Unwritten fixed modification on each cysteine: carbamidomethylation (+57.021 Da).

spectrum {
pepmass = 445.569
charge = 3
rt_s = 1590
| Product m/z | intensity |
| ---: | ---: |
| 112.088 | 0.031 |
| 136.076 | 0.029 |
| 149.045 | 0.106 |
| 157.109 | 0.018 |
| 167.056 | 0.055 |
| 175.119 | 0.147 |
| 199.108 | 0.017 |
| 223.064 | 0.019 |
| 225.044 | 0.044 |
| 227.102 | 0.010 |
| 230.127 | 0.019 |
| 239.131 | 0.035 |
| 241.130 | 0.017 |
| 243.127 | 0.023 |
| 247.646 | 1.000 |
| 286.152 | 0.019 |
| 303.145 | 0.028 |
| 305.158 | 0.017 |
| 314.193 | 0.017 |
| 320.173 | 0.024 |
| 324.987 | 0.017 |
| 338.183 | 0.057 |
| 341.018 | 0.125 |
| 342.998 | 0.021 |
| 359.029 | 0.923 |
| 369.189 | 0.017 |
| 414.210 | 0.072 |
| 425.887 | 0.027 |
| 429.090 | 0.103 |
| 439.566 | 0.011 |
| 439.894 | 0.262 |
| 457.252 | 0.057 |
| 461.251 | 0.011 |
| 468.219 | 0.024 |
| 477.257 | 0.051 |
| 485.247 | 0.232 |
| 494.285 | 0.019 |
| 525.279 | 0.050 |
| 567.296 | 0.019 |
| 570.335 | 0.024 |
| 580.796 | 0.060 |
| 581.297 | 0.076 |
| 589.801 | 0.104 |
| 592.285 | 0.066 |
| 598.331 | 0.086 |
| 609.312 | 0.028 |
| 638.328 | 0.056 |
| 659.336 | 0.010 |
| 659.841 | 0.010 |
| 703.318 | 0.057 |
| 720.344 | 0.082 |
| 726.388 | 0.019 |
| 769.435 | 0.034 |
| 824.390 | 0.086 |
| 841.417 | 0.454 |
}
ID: REQALQDYRR
Probability correct: 0.99
Other candidates: nothing close
Formula: C55H91N21O18
Bonds covered: 8 of 9
Protein: Bridging integrator 3 (BIN3, Q9NQY0)
Protein's organism: Homo sapiens
Order taken from the database: Y8-R9
Fragment assignments: {"Imm-R-NH3": 112.088, "Imm-Y": 136.076, "y1-H2O": 157.109, "y1": 175.119, "y3-NH3(2+)": 239.131, "b4(2+)": 243.127, "y3(2+)": 247.646, "b2": 286.152, "y4(2+)": 305.158, "y2-NH3": 314.193, "internal YR": 320.173, "y5(2+)": 369.189, "b3": 414.210, "precursor-H2O(3+)": 439.566, "precursor-NH3(3+)": 439.894, "a4": 457.252, "y7(2+)": 461.251, "b4-NH3": 468.219, "y3-NH3": 477.257, "b4": 485.247, "y3": 494.285, "y8(2+)": 525.279, "a5": 570.335, "b9(2+)": 580.796, "b9(2+) M+1": 581.297, "y9(2+)": 589.801, "y4-NH3": 592.285, "b5": 598.331, "y4": 609.312, "y5-NH3": 720.344, "b6": 726.388, "b7-NH3": 824.390, "b7": 841.417}

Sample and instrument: Species: Homo sapiens. Enzyme: trypsin. Fragmentation | HCD.